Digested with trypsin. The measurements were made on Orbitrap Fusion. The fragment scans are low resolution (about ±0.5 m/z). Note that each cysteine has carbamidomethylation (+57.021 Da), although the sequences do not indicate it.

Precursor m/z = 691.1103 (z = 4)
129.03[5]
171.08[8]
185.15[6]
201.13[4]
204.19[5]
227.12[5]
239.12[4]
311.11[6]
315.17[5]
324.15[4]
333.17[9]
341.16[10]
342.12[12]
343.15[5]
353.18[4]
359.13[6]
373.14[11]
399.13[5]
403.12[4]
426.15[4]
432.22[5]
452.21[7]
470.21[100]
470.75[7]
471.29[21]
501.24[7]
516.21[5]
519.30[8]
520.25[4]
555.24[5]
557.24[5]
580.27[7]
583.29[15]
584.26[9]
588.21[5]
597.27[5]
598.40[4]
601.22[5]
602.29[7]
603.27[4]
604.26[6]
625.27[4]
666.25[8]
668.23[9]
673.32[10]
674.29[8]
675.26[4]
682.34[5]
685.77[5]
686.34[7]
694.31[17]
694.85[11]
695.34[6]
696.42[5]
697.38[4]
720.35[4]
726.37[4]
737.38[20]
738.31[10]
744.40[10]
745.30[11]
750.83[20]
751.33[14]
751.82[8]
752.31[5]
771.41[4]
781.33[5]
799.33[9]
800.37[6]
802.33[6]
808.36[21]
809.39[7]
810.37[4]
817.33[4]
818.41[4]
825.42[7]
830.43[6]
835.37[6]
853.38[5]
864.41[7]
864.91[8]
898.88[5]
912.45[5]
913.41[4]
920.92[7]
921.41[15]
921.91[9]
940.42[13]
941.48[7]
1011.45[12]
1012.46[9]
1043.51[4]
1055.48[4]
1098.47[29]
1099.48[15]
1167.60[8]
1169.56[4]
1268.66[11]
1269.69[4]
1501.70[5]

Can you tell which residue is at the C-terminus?
K (lysine).

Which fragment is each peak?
{"171.08": "b2+", "204.19": "y2+", "315.17": "y3-H2O+", "333.17": "y3+", "432.22": "y4+", "519.30": "y5+", "694.31": "b13++", "720.35": "y7-NH3+", "737.38": "y7+", "738.31": "y7+ isotope", "745.30": "y14++", "750.83": "b14++", "781.33": "b7+", "799.33": "b15++", "808.36": "y8+", "809.39": "y8+ isotope", "921.41": "y9+"}

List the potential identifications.
VAQQEKPGAIHIDLPENIAAM(ox)SVEGK, near certain, 99%

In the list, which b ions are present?
b2, b7, b13, b14 and b15.

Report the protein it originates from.
Acetolactate synthase, large subunit (Tery_1928, Q113Z1), residues 144 to 169.